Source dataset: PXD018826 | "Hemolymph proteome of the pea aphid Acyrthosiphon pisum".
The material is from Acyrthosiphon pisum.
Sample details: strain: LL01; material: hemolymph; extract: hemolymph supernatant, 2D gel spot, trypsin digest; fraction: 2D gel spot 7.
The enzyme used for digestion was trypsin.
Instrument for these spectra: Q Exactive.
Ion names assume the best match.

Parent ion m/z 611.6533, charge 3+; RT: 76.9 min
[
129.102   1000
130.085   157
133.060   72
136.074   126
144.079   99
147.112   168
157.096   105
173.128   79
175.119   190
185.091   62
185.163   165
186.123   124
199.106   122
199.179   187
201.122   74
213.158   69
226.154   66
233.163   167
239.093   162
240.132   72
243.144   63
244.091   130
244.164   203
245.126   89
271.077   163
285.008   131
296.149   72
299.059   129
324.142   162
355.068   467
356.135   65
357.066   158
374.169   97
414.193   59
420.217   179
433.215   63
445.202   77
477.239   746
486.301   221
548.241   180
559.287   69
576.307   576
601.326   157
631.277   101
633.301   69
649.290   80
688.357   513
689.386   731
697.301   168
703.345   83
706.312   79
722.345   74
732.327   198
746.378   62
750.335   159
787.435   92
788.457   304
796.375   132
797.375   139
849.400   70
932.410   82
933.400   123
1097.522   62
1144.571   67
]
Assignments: 175.119 y1, 420.217 y4, 477.239 y5, 576.307 y6, 689.386 y7, 788.457 y8, 703.345 b6, 932.410 b8, 1144.571 b10, 559.287 y6-NH3, 414.193 internal-AIND
Call: (cam)-MDKSAINDIVLVGGSTR (55%)